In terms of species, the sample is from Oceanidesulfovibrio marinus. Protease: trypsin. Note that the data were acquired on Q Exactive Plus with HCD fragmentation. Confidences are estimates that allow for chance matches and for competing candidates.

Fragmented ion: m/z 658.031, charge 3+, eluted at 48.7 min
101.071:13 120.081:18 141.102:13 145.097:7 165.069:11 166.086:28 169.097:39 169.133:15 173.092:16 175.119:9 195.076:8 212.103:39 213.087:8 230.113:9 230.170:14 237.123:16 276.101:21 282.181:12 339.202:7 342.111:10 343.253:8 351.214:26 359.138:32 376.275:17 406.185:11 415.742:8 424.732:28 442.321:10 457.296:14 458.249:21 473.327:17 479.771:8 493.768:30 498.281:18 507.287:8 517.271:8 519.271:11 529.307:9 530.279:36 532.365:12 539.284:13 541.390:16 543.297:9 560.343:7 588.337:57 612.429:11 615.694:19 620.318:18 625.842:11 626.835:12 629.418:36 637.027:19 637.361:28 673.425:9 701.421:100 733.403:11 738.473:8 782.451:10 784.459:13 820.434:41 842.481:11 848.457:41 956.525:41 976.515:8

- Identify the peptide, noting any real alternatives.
  [TMT6plex]-VLVADDNPVSLTLAC[Carbamidomethyl]R
Estimated probability: 0.99

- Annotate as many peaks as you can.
  175.119: y1, 230.170: whole tag, 406.185: y3, 442.321: b2, 519.271: y4, 541.390: b3, 612.429: b4, 620.318: y5, 733.403: y6, 820.434: y7, 842.481: b6, 956.525: b7